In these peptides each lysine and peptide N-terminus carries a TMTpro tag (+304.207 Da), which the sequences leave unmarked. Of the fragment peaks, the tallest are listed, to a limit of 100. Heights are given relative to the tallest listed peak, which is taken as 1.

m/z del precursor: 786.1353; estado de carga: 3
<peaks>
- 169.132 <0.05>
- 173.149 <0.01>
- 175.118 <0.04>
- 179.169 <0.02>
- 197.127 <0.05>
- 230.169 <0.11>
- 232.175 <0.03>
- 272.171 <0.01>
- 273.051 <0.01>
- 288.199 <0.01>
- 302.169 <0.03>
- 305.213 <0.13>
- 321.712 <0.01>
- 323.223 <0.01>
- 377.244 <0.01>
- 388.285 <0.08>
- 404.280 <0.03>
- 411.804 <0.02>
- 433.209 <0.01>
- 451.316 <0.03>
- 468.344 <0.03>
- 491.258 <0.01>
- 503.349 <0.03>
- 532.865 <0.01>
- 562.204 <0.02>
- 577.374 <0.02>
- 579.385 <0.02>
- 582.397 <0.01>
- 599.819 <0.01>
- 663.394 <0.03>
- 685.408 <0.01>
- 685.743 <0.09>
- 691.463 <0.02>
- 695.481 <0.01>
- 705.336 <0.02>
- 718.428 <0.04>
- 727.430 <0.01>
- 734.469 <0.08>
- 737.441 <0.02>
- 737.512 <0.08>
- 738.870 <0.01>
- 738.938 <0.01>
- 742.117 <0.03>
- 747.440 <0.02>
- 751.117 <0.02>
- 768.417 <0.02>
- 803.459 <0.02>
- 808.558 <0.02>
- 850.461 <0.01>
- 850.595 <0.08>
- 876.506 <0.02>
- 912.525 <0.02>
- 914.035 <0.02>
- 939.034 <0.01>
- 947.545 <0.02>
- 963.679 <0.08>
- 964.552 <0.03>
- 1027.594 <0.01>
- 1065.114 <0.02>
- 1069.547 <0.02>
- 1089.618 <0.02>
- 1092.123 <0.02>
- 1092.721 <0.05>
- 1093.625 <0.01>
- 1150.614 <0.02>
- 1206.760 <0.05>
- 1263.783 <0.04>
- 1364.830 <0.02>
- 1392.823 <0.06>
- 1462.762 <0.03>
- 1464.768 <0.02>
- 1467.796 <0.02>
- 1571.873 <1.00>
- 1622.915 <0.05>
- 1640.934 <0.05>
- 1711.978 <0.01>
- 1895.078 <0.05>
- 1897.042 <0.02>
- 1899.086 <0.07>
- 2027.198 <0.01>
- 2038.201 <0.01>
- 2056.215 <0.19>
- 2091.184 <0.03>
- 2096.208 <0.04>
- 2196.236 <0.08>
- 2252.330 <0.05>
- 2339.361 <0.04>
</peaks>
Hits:
1. KIIENGETEKPVS 0.99
Modifications: only the fixed ones
Molecular formula: C86[13C]21H181N19[15N]6O32
Calculated mass: 2355.3831 Da
Bond coverage: 10 of 12
From protein: Oligoribonuclease, mitochondrial (Rexo2, Q9D8S4)
Residues: 225-237
Organism: Mus musculus
Observed mass: 2355.384 Da
Order not shown by the fragments: P11-S13
Explained peaks: 302.169 (y3), 305.213 (cleaved tag), 734.469 (y4), 737.512 (b1), 747.440 (b8++), 850.595 (b2), 963.679 (b3), 964.552 (y6), 1092.721 (b4), 1150.614 (y8), 1206.760 (b5), 1263.783 (b6), 1364.830 (a7), 1392.823 (b7), 1622.915 (b9), 2038.201 (b10-NH3)

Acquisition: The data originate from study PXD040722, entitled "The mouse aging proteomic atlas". The sample analysed here came from Mus musculus. The proteins had been digested by trypsin. The instrument was Orbitrap Fusion Lumos.